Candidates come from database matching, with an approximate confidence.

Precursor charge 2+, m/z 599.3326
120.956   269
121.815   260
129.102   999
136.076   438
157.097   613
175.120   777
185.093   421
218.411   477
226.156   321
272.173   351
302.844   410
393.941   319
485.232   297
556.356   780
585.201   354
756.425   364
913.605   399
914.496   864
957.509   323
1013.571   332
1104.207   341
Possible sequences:
1) SPVGTAEPKVGR (prob. 90%)
Mods: none | Calculated mass: 1196.6513 Da | Precursor error: -0.6 ppm | Explained intensity: 46% | Bonds covered: 5 of 11 | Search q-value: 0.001 | Neutral mass: 1196.651 Da | Specificity: one end was not made by the enzyme
Ion assignments:
  914.50 y9
  556.36 y5
  175.12 y1
  157.10 a2
  185.09 b2
  756.43 y7
  1013.57 y10
  226.16 int PK

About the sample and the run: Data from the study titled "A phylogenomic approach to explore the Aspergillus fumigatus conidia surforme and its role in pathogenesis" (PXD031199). Recorded for this sample: material: conidial surface peptides (trypsin shaving); medium: potato dextrose agar. Protease: trypsin. These spectra were measured on Q Exactive HF.